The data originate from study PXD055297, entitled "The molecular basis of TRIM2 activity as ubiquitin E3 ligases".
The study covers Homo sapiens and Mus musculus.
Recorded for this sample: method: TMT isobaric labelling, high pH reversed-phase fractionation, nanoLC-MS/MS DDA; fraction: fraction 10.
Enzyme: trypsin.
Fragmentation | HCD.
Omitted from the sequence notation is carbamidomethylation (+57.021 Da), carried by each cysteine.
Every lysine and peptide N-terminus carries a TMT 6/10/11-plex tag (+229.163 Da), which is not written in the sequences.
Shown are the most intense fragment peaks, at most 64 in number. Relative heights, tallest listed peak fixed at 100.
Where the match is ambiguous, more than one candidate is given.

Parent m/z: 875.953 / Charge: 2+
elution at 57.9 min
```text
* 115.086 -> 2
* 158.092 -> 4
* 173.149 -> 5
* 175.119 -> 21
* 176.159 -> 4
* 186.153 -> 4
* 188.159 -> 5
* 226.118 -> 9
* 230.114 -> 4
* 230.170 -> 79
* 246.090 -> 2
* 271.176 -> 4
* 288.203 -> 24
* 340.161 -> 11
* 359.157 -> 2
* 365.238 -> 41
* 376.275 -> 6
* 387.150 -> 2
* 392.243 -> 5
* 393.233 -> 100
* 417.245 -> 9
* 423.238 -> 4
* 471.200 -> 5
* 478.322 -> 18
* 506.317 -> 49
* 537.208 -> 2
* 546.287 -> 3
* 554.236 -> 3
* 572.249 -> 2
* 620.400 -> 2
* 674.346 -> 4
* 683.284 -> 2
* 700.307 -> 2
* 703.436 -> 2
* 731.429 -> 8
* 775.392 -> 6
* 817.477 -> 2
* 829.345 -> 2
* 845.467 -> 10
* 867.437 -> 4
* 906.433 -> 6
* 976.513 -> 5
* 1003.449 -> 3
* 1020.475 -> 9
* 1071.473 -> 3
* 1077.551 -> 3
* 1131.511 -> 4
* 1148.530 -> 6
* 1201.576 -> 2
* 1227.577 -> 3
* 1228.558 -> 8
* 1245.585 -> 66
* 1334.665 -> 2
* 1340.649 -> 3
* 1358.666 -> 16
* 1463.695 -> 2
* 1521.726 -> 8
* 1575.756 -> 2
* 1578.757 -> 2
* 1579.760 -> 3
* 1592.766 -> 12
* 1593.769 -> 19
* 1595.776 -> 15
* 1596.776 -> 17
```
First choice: YLPQNMTQEELR
Match confidence: 99%
Mods: only the fixed ones; Elemental formula: C73[13C]4H124N19[15N]O24S; Matched intensity: 81%; Bond coverage: 11 of 11; Species: Mus musculus; Neutral mass: 1749.891 Da; Residues whose order the peaks leave open: none
Peak assignments: 158.092 y1-NH3; 175.119 y1; 226.118 int PQ; 230.114 int TQ; 230.170 tag ion; 246.090 int NM; 271.176 y2-NH3; 288.203 y2; 340.161 int PQN; 359.157 int TQE; 365.238 a1; 387.150 int QEE; 393.233 b1; 417.245 y3; 471.200 int PQNM; 478.322 a2; 506.317 b2; 546.287 y4; 572.249 int PQNMT; 674.346 y5; 700.307 int PQNMTQ; 703.436 a4; 731.429 b4; 775.392 y6; 817.477 a5; 845.467 b5; 867.437 p-NH3++; 906.433 y7; 976.513 b6; 1003.449 y8-NH3; 1020.475 y8; 1077.551 b7; 1131.511 y9-NH3; 1148.530 y9; 1227.577 y10-H2O; 1228.558 y10-NH3; 1245.585 y10; 1334.665 b9; 1340.649 y11-H2O; 1358.666 y11; 1463.695 b10